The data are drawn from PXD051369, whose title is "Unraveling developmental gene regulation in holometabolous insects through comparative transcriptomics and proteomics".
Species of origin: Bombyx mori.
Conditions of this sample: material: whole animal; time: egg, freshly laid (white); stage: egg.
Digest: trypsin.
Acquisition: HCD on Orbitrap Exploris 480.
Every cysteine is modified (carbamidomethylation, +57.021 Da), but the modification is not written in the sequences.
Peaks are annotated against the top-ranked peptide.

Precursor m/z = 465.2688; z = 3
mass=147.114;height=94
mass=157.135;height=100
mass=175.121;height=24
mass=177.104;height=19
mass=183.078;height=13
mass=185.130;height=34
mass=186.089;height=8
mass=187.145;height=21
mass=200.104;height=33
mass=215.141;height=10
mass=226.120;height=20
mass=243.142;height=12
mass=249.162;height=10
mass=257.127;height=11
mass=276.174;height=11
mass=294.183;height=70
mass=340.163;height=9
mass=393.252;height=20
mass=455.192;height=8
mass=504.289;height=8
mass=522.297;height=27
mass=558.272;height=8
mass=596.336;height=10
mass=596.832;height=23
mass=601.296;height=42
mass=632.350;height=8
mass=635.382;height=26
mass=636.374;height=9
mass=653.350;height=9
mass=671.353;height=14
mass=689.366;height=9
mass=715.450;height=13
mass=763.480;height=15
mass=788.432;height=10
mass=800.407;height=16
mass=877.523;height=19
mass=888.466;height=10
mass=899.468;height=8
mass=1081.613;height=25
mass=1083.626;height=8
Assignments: y1 (147.114), a2 (157.135), b2 (185.130), int(QG) (186.089), int(AQ) (200.104), int(AQG) (257.127), y2-H2O (276.174), y2 (294.183), y3 (393.252), y4-H2O (504.289), y4 (522.297), y10-H2O^2 (596.336), y10-NH3^2 (596.832), y11-NH3^2 (632.350), y5 (635.382), y6 (763.480), y7 (877.523), y9 (1081.613)
Assignment: LAQGFNKLEVFK (prob. 0.99)
Modified residues: none; Elemental formula: C66H104N16O17; Monoisotopic mass: 1392.7765 Da; Bond coverage: 9 of 11; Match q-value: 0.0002; From protein: E1 ubiquitin-activating enzyme (A0A8R2AJ07); Residues the ladder does not order: L1-A2, G4-F5